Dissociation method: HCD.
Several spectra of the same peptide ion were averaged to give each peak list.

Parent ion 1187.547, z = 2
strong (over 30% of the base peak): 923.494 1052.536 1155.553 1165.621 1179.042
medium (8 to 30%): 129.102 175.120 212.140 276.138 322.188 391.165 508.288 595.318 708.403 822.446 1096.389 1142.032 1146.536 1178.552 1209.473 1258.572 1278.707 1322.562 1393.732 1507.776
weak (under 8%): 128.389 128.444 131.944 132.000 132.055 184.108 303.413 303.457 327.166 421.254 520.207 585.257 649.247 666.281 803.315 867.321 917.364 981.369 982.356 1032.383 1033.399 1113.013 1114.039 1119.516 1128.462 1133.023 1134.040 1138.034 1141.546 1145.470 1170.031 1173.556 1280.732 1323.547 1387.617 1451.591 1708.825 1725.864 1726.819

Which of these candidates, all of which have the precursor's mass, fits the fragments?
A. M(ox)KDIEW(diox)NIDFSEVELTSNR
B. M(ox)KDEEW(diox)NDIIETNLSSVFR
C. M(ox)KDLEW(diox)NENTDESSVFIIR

B: M(ox)KDEEW(diox)NDIIETNLSSVFR.

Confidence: 99%
Peak assignments: 175.120 [y1], 212.140 [b2-CH4SO], 276.138 [b2], 322.188 [y2], 327.166 [b3-CH4SO], 391.165 [b3], 421.254 [y3], 508.288 [y4], 520.207 [b4], 585.257 [b5-CH4SO], 595.318 [y5], 649.247 [b5], 708.403 [y6], 803.315 [b6-CH4SO], 822.446 [y7], 867.321 [b6], 917.364 [b7-CH4SO], 923.494 [y8], 981.369 [b7], 982.356 [b7 isotope], 1032.383 [b8-CH4SO], 1033.399 [b8-CH4SO isotope], 1052.536 [y9], 1096.389 [b8], 1114.039 [y18 2+], 1145.470 [b9-CH4SO], 1155.553 [prec-CH4SO 2+], 1165.621 [y10], 1178.552 [prec-H2O 2+], 1179.042 [prec-NH3 2+], 1209.473 [b9], 1258.572 [b10-CH4SO], 1278.707 [y11], 1322.562 [b10], 1323.547 [b10 isotope], 1387.617 [b11-CH4SO], 1393.732 [y12], 1451.591 [b11], 1507.776 [y13], 1708.825 [y14-NH3]